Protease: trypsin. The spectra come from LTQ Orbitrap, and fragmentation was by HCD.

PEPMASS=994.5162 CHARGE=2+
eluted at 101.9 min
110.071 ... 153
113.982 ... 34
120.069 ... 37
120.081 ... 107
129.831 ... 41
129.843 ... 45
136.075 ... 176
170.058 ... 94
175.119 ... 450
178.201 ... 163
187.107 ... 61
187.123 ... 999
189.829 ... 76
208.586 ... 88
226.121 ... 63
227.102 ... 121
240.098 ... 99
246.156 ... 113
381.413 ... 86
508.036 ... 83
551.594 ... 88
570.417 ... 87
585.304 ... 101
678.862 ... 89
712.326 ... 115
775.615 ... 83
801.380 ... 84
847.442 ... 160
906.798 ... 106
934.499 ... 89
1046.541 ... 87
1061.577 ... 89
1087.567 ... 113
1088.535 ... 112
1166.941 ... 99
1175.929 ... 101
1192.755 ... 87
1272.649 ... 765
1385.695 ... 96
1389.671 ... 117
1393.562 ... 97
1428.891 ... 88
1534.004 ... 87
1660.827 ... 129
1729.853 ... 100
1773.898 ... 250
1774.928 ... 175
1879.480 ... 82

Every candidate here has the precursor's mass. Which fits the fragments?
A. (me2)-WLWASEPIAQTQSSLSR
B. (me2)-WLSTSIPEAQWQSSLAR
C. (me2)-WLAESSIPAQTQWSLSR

B: (me2)-WLSTSIPEAQWQSSLAR.

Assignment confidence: 90%
Labelled peaks: 175.12 is y1+, 246.16 is y2+, 847.44 is y7+, 1046.54 is y9+, 1272.65 is y11+, 1385.70 is y12+, 1660.83 is y15+, 1773.90 is y16+, 585.30 is b5-H2O+, 187.12 is a1+, 227.10 is int PE